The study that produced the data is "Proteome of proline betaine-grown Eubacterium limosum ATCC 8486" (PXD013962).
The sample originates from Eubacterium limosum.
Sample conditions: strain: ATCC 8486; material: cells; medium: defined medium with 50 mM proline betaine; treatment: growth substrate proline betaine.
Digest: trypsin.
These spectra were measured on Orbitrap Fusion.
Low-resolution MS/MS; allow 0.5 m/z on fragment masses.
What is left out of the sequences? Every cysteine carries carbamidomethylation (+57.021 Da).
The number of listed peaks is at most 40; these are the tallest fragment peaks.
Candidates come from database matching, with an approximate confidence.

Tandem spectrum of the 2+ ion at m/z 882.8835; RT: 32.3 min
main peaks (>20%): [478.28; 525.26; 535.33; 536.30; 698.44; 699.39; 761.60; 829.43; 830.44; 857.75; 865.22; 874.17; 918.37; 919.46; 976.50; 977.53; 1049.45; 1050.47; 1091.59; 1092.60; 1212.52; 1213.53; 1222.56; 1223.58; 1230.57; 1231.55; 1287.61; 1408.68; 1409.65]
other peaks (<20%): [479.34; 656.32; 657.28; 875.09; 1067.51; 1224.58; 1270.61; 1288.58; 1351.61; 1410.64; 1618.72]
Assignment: ENIGEMDFMYGPAYK
Est. probability: 99%
Modifications: none
Elemental formula: C79H113N17O25S2
Protein: Orotate phosphoribosyltransferase (pyrE, A0AAC9QVD9)
Organism: Eubacterium limosum
Observed mass: 1763.752 Da
Interpreted peaks:
ion	m/z
y5	535.33
y6	698.44
y10	1222.56
y10 isotope	1223.58
y4	478.28
y9	1091.59
y12	1408.68
y12 isotope	1409.65
y13^2	761.60
y7	829.43
y8	976.50
y9 isotope	1092.60
b10	1230.57
b9-NH3	1050.47
y5 isotope	536.30
y6 isotope	699.39
b10-NH3	1213.53
y8 isotope	977.53
precursor-H2O^2	874.17
y7 isotope	830.44
b8-H2O	918.37
b9-H2O	1049.45
b5-H2O	525.26
b10-H2O	1212.52
b10 isotope	1231.55
b11	1287.61
b9	1067.51
y11	1351.61
b11-NH3	1270.61
b11 isotope	1288.58
b6-H2O	656.32
y4 isotope	479.34
b14	1618.72